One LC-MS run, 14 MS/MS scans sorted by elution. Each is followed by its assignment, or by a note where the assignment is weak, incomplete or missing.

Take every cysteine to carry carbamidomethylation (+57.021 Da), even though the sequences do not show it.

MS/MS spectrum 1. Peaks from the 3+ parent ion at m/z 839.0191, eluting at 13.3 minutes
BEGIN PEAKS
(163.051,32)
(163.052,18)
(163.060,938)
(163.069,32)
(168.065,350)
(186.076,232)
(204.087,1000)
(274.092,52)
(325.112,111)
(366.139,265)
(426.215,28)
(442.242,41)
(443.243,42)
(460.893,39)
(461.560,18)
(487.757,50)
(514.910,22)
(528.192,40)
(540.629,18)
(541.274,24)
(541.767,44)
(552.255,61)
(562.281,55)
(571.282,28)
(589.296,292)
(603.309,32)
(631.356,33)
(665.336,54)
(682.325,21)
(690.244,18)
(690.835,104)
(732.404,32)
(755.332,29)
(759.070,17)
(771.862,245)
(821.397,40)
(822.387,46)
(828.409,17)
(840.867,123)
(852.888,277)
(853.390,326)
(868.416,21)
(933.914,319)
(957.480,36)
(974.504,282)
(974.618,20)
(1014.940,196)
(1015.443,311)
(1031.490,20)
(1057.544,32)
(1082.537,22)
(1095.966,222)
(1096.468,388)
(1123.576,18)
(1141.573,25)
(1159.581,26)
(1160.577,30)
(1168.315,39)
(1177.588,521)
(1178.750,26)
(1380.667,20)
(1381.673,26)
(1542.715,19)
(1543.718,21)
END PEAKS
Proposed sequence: N[+1540.5285]QTHAIYK (confidence 0.90)
Mods: an N-glycan of composition HexNAc2Hex7 on N1 | Backbone bonds with an ion: 4 of 7
Matched peaks: 204.09 [HexNAc], 1177.59 [Y1], 168.07 [HexNAc-2H2O], 853.39 [Y4(2+) M+1], 933.91 [Y5(2+)], 589.30 [Y1(2+)], 974.50 [Y0], 852.89 [Y4(2+)], 366.14 [HexHexNAc], 771.86 [Y3(2+)], 186.08 [HexNAc-H2O], 690.84 [Y2(2+)], 552.26 [b5], 665.34 [b6], 487.76 [Y0(2+)], 528.19 [Hex2HexNAc], 460.89 [Y2(3+)], 631.36 [y5], 732.40 [y6], 1381.67 [Y2 M+1], 514.91 [Y3(3+)], 1543.72 [Y3 M+1], 1380.67 [Y2], 1542.72 [Y3]

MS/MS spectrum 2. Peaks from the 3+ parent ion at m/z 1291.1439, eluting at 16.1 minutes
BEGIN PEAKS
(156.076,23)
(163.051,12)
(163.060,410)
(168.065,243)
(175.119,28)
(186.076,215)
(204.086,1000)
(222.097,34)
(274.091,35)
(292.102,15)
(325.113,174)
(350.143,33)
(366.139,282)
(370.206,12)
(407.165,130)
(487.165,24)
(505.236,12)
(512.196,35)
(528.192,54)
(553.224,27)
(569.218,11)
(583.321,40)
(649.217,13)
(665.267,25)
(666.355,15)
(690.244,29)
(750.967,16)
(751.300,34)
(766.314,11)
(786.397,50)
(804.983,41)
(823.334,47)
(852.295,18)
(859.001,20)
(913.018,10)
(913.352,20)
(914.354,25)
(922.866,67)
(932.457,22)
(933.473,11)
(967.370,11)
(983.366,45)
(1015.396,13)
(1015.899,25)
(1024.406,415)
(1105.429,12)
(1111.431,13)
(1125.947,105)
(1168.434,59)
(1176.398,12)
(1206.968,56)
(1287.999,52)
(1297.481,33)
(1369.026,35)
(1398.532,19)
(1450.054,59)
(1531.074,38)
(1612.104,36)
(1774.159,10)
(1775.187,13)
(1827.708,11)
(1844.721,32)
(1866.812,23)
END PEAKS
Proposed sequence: FANNTEGQCGTCTNDR, glycosylated (about 2027 Da of glycan, composition uncertain) (confidence 0.90)
Matched peaks: 204.09 [HexNAc], 1024.41 [Y1(2+)], 366.14 [HexHexNAc], 168.07 [HexNAc-2H2O], 186.08 [HexNAc-H2O], 1125.95 [Y2(2+)], 922.87 [Y0(2+)], 1206.97 [Y3(2+)], 528.19 [Hex2HexNAc], 1288.00 [Y4(2+)], 823.33 [y7], 983.37 [y8], 804.98 [Y3(3+)], 1369.03 [Y5(2+)], 751.30 [Y2(3+) M+1], 1297.48 [y11], 1844.72 [Y0], 175.12 [y1], 665.27 [y5], 859.00 [Y4(3+)], 913.35 [Y5(3+) M+1], 1398.53 [y12], 750.97 [Y2(3+)], 1111.43 [y9], 505.24 [y4], 766.31 [y6], 913.02 [Y5(3+)]

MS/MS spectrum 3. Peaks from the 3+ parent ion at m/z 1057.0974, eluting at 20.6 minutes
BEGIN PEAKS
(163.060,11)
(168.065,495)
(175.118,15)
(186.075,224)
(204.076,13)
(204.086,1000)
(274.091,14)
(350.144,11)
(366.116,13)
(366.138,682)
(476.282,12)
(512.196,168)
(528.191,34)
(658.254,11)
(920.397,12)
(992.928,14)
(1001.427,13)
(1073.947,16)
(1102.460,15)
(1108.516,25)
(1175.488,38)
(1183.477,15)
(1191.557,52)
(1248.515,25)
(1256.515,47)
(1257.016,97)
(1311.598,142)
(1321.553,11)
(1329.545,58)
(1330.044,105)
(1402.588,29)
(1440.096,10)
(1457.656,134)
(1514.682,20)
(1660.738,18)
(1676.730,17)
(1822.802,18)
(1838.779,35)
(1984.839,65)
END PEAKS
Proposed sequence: GCMANVTVTR plus an N-glycan near 2061 Da; its composition is open (confidence 0.90)
Matched peaks: 204.09 [HexNAc], 366.14 [HexHexNAc], 168.07 [HexNAc-2H2O], 186.08 [HexNAc-H2O], 512.20 [HexHexNAcFuc], 1311.60 [Y1], 1457.66 [Y1+Fuc], 1838.78 [Y4], 528.19 [Hex2HexNAc], 1108.52 [Y0], 1514.68 [Y2], 1660.74 [Y2+Fuc], 1676.73 [Y3], 175.12 [y1], 476.28 [y4]

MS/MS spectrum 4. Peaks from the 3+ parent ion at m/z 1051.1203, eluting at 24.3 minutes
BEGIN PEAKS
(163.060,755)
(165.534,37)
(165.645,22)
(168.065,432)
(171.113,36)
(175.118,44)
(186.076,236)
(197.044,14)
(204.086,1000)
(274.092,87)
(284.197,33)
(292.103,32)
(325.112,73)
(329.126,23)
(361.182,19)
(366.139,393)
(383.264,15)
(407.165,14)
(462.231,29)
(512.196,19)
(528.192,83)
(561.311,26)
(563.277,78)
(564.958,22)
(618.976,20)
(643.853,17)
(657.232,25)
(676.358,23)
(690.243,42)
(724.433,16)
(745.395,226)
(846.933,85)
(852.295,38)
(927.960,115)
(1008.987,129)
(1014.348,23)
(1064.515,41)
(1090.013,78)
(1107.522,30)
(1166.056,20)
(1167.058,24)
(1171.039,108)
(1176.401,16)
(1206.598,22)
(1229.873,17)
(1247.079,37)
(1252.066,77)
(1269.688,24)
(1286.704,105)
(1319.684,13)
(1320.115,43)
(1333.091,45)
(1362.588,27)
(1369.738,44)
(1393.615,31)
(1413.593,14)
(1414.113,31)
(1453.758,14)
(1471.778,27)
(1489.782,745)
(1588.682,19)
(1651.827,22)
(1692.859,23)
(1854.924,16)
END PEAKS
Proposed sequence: AVLVNNITTGER with an N-glycan of about 1865 Da, composition not settled (confidence 0.90)
Matched peaks: 204.09 [HexNAc], 1489.78 [Y1], 168.07 [HexNAc-2H2O], 366.14 [HexHexNAc], 186.08 [HexNAc-H2O], 745.40 [Y1(2+)], 1008.99 [Y4(2+)], 927.96 [Y3(2+)], 1286.70 [Y0], 846.93 [Y2(2+)], 528.19 [Hex2HexNAc], 563.28 [y5], 1090.01 [Y5(2+)], 175.12 [y1], 171.11 [b2], 284.20 [b3], 462.23 [y4], 676.36 [y6], 1692.86 [Y2], 564.96 [Y2(3+)], 618.98 [Y3(3+)], 361.18 [y3], 643.85 [Y0(2+)], 1854.92 [Y3], 724.43 [b7], 383.26 [b4]

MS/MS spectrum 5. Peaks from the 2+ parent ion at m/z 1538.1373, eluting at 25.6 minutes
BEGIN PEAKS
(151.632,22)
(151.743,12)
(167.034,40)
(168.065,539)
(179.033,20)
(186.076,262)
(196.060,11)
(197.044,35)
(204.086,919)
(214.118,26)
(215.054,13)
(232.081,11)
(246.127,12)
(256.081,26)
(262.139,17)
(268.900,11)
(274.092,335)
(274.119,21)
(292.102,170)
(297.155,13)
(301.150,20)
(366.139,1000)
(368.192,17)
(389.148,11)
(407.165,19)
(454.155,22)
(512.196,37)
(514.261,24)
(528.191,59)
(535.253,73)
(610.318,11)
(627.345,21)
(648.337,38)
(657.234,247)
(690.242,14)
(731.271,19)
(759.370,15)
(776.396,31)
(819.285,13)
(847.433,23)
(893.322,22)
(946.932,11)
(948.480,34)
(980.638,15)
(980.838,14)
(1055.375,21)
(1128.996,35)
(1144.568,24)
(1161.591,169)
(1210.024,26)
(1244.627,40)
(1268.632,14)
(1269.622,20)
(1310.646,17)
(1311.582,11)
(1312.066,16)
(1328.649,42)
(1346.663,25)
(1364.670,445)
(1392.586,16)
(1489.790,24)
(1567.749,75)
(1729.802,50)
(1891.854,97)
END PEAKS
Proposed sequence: NVTAQICIDK carrying about 1914 Da of N-glycan of unsettled composition (confidence 0.90)
Matched peaks: 366.14 [HexHexNAc], 204.09 [HexNAc], 168.07 [HexNAc-2H2O], 1364.67 [Y1], 274.09 [NeuAc-H2O], 186.08 [HexNAc-H2O], 657.23 [HexHexNAcNeuAc], 292.10 [NeuAc], 1161.59 [Y0], 1891.85 [Y4], 1567.75 [Y2], 535.25 [y4], 528.19 [Hex2HexNAc], 1729.80 [Y3], 648.34 [y5], 948.48 [y8], 776.40 [y6], 214.12 [b2], 514.26 [b5], 847.43 [y7], 627.35 [b6], 301.15 [internal TAQ], 368.19 [b4-H2O], 262.14 [y2], 759.37 [y6-NH3], 297.16 [b3-H2O], 389.15 [internal CID], 610.32 [b6-NH3]

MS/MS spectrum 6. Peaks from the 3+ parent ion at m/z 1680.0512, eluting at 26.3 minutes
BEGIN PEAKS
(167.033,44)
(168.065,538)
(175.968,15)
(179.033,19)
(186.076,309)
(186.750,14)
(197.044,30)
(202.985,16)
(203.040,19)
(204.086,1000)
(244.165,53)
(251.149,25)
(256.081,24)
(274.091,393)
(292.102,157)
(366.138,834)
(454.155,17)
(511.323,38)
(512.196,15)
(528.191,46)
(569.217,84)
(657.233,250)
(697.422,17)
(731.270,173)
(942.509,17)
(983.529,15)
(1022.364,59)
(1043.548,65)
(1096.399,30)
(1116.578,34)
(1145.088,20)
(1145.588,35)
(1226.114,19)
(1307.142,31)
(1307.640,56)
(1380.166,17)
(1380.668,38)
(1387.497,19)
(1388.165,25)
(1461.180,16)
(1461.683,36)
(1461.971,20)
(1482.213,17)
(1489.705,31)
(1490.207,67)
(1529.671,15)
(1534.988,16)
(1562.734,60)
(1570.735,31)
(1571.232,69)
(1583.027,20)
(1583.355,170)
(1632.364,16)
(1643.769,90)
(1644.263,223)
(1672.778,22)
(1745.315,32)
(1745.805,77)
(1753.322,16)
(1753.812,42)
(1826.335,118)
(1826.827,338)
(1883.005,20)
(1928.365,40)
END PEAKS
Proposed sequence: LHINHNNLTESVGPLPK plus an N-glycan near 3155 Da; its composition is open (confidence 0.90)
Matched peaks: 204.09 [HexNAc], 366.14 [HexHexNAc], 168.07 [HexNAc-2H2O], 274.09 [NeuAc-H2O], 186.08 [HexNAc-H2O], 657.23 [HexHexNAcNeuAc], 292.10 [NeuAc], 1043.55 [Y1(2+)], 1307.64 [Y4(2+) M+1], 244.17 [y2], 528.19 [Hex2HexNAc], 511.32 [y5], 1145.59 [Y2(2+) M+1], 1116.58 [Y1+Fuc(2+)], 1307.14 [Y4(2+)], 251.15 [b2], 1388.17 [Y5(2+)], 1145.09 [Y2(2+)], 1883.01 [Y0], 1226.11 [Y3(2+)], 697.42 [y7], 512.20 [HexHexNAcFuc]

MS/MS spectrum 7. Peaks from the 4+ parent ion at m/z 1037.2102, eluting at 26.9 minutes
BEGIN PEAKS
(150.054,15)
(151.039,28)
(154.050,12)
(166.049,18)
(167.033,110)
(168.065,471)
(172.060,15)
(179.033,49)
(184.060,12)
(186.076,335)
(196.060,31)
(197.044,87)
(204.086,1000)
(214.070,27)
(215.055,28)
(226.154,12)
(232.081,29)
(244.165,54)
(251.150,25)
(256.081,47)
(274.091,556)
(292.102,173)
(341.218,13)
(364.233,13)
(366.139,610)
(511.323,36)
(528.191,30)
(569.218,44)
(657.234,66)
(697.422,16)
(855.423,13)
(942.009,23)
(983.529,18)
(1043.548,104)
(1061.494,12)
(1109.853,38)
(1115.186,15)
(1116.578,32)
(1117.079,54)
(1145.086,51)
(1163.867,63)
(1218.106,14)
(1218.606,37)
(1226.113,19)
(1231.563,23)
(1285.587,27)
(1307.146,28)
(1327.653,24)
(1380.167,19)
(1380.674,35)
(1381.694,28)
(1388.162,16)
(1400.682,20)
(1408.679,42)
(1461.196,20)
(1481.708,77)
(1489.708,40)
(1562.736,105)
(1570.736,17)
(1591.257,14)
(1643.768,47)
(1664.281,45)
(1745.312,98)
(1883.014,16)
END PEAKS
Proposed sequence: LHINHNN[+2262.8143]LTESVGPLPK (confidence 0.90)
Mods: an N-glycan of composition HexNAc5Hex5Fuc1NeuAc1 on N7 | Backbone bonds with an ion: 5 of 16
Matched peaks: 204.09 [HexNAc], 366.14 [HexHexNAc], 274.09 [NeuAc-H2O], 168.07 [HexNAc-2H2O], 186.08 [HexNAc-H2O], 292.10 [NeuAc], 1043.55 [Y1(2+)], 657.23 [HexHexNAcNeuAc], 244.17 [y2], 1117.08 [Y1+Fuc(2+) M+1], 1145.09 [Y2(2+)], 1218.61 [Y2+Fuc(2+) M+1], 511.32 [y5], 1116.58 [Y1+Fuc(2+)], 528.19 [Hex2HexNAc], 1307.15 [Y4(2+)], 251.15 [b2], 942.01 [Y0(2+)], 1226.11 [Y3(2+)], 1883.01 [Y0], 697.42 [y7], 1388.16 [Y5(2+)], 1218.11 [Y2+Fuc(2+)], 364.23 [b3], 226.15 [y2-H2O]

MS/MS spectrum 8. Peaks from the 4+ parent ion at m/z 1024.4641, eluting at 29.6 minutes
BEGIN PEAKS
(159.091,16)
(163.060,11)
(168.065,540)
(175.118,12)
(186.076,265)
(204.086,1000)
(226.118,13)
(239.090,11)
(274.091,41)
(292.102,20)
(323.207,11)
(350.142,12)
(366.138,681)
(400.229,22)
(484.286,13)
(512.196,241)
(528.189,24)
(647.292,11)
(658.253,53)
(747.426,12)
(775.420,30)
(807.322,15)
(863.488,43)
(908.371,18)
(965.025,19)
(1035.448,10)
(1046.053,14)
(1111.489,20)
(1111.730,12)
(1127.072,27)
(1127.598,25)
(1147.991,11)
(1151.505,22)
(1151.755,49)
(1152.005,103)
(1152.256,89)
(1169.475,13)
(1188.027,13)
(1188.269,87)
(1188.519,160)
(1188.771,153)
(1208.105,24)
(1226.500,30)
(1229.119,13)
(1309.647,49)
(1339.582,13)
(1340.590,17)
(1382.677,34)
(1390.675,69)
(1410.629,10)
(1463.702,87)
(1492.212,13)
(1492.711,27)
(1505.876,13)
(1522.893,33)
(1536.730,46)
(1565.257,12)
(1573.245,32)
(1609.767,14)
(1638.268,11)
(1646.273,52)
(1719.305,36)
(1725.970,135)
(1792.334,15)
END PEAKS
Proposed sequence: unassigned

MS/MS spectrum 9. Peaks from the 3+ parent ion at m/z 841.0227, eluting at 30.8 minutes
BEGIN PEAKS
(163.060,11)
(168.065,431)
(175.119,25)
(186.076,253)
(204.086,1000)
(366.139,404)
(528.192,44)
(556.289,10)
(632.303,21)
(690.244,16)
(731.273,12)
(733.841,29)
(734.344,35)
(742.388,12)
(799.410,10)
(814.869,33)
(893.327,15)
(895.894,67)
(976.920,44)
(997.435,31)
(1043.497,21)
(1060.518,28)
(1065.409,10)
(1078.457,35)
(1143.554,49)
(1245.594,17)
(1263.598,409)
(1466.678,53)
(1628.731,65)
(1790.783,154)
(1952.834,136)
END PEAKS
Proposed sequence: FN[+1460.5288]GSVSFFR (confidence 0.90)
Mods: an N-glycan of composition HexNAc4Hex4 on N2 | Backbone bonds with an ion: 4 of 8
Matched peaks: 204.09 [HexNAc], 168.07 [HexNAc-2H2O], 1263.60 [Y1], 366.14 [HexHexNAc], 186.08 [HexNAc-H2O], 1790.78 [Y4], 1952.83 [Y5], 895.89 [Y4(2+)], 1628.73 [Y3], 1466.68 [Y2], 976.92 [Y5(2+)], 528.19 [Hex2HexNAc], 734.34 [Y2(2+) M+1], 814.87 [Y3(2+)], 733.84 [Y2(2+)], 1060.52 [Y0], 175.12 [y1], 632.30 [Y1(2+)], 742.39 [y6], 556.29 [y4], 799.41 [y7]

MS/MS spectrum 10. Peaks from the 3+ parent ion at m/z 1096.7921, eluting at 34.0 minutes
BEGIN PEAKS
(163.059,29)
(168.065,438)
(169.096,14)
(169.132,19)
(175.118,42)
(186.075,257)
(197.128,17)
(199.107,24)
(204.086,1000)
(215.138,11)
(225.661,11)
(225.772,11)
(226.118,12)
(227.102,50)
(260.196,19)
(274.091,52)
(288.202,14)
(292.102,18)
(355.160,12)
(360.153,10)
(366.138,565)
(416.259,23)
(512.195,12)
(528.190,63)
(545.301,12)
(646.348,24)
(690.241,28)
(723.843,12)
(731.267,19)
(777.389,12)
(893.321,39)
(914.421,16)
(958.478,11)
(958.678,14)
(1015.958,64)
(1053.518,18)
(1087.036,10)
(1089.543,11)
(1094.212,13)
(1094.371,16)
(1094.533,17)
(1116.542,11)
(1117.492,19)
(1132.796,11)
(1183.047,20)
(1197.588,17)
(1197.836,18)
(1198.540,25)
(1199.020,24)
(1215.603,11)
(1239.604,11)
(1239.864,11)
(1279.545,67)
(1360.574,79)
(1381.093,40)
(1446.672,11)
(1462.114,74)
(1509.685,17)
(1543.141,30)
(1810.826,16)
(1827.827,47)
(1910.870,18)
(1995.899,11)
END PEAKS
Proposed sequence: GTFTDCALANMTEQIR carrying about 1461 Da of N-glycan of unsettled composition (confidence 0.90)
Matched peaks: 204.09 [HexNAc], 366.14 [HexHexNAc], 168.07 [HexNAc-2H2O], 186.08 [HexNAc-H2O], 1360.57 [Y5(2+)], 1279.55 [Y4(2+)], 1015.96 [Y1(2+)], 528.19 [Hex2HexNAc], 1827.83 [Y0], 175.12 [y1], 646.35 [y5], 416.26 [y3], 1117.49 [Y2(2+)], 914.42 [Y0(2+)], 288.20 [y2], 545.30 [y4], 777.39 [y6]

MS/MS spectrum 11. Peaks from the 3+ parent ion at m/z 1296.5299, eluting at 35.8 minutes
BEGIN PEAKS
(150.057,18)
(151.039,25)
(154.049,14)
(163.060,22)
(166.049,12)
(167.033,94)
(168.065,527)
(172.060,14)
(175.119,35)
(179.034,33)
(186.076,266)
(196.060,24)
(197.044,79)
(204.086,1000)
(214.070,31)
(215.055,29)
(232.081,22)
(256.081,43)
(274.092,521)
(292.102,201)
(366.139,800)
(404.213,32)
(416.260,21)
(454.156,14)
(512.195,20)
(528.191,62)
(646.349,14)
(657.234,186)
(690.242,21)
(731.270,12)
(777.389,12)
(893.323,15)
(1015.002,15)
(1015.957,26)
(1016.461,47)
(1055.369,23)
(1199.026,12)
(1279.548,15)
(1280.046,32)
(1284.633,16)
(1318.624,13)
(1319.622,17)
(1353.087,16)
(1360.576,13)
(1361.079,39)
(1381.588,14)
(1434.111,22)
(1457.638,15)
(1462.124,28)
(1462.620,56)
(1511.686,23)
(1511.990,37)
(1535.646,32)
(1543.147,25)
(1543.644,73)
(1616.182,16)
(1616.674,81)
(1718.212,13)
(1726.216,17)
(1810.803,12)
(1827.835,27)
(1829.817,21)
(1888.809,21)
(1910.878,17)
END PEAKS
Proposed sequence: GTFTDCALAN[+2059.7349]MTEQIR (confidence 0.90)
Mods: an N-glycan of composition HexNAc4Hex5Fuc1NeuAc1 on N10 | Backbone bonds with an ion: 4 of 15
Matched peaks: 204.09 [HexNAc], 366.14 [HexHexNAc], 168.07 [HexNAc-2H2O], 274.09 [NeuAc-H2O], 186.08 [HexNAc-H2O], 292.10 [NeuAc], 657.23 [HexHexNAcNeuAc], 528.19 [Hex2HexNAc], 1016.46 [Y1(2+) M+1], 1361.08 [Y5(2+) M+1], 175.12 [y1], 1280.05 [Y4(2+) M+1], 1827.84 [Y0], 1015.96 [Y1(2+)], 416.26 [y3], 512.20 [HexHexNAcFuc], 1279.55 [Y4(2+)], 646.35 [y5], 1360.58 [Y5(2+)], 777.39 [y6]

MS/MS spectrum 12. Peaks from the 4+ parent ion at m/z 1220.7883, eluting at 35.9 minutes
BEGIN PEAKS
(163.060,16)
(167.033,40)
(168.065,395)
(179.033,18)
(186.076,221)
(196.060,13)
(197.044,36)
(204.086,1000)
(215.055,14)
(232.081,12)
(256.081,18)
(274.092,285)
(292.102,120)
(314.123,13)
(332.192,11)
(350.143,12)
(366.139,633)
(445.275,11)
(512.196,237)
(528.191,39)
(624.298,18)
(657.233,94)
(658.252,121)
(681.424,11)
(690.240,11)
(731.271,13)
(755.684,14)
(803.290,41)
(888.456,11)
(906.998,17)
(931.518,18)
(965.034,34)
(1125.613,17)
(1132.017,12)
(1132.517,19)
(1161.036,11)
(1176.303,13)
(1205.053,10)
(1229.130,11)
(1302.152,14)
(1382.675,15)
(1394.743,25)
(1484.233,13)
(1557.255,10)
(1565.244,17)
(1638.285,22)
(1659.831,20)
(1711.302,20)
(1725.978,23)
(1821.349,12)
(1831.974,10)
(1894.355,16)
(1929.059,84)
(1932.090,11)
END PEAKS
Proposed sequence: GLNIALVNGTTGAVLGQK with an N-glycan of about 3153 Da, composition not settled, taking the precursor as the M+1 isotope peak (confidence 0.90)
Matched peaks: 204.09 [HexNAc], 366.14 [HexHexNAc], 168.07 [HexNAc-2H2O], 274.09 [NeuAc-H2O], 512.20 [HexHexNAcFuc], 186.08 [HexNAc-H2O], 292.10 [NeuAc], 657.23 [HexHexNAcNeuAc], 1929.06 [Y1], 528.19 [Hex2HexNAc], 965.03 [Y1(2+)], 1725.98 [Y0], 931.52 [y10], 332.19 [y3], 681.42 [b7], 445.28 [y4]

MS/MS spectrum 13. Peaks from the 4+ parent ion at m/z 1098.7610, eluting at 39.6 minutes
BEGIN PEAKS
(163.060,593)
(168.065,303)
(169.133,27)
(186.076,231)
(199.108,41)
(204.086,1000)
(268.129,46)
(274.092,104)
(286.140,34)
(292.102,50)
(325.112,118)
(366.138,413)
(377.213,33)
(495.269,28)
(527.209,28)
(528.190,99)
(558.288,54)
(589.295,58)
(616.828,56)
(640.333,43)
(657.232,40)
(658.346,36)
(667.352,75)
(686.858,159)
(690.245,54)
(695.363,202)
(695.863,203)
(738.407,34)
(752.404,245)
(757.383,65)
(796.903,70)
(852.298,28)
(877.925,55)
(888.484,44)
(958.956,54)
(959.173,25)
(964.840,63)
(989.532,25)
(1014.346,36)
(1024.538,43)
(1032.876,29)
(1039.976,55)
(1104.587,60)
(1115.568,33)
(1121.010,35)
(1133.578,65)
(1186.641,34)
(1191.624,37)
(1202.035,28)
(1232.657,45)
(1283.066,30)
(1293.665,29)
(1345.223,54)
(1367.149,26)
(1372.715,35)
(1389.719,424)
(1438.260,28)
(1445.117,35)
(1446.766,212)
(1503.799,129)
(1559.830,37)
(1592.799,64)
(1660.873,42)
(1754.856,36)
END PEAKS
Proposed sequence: VPTSGFVSLTSGVTGIPTSPVTNLTTR plus an N-glycan near 1703 Da; its composition is open (confidence 0.90)
Matched peaks: 204.09 [HexNAc], 366.14 [HexHexNAc], 168.07 [HexNAc-2H2O], 186.08 [HexNAc-H2O], 1446.77 [Y1(2+)], 1503.80 [b16], 528.19 [Hex2HexNAc], 1133.58 [b12], 757.38 [b8-H2O], 964.84 [Y1(3+)], 589.30 [b6], 1345.22 [Y0(2+)], 268.13 [internal PTS-H2O], 1232.66 [b13], 888.48 [b9], 199.11 [internal PT], 1372.72 [b15-H2O], 286.14 [internal PTS], 1186.64 [y11], 1115.57 [b12-H2O], 377.21 [y3], 169.13 [a2], 989.53 [b10]

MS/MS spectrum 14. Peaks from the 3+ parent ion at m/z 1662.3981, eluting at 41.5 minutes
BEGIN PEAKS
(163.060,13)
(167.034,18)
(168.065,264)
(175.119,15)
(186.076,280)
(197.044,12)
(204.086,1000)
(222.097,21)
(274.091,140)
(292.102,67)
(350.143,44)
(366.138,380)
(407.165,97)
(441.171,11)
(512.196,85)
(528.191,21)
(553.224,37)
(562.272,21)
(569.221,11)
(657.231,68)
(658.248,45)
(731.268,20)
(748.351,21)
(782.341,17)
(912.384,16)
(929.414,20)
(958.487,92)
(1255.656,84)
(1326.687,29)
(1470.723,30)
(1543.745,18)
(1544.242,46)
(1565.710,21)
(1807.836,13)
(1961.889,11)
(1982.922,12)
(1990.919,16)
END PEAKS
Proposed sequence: NPNNDQVFPNGTLAPSIPIWGGSWR with an N-glycan of about 2247 Da, composition not settled, taking the precursor as the M+1 isotope peak (confidence 0.90)
Matched peaks: 204.09 [HexNAc], 366.14 [HexHexNAc], 186.08 [HexNAc-H2O], 168.07 [HexNAc-2H2O], 274.09 [NeuAc-H2O], 958.49 [y8], 512.20 [HexHexNAcFuc], 1255.66 [y11], 657.23 [HexHexNAcNeuAc], 292.10 [NeuAc], 1544.24 [Y1+Fuc(2+) M+1], 1470.72 [Y1(2+)], 1326.69 [y12], 528.19 [Hex2HexNAc], 562.27 [y5], 748.35 [y6], 929.41 [b8], 1543.75 [Y1+Fuc(2+)], 782.34 [b7], 912.38 [b8-NH3], 175.12 [y1], 441.17 [internal PNND]

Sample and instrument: Proteins were proteolysed with trypsin. Tandem mass spectra were obtained by HCD.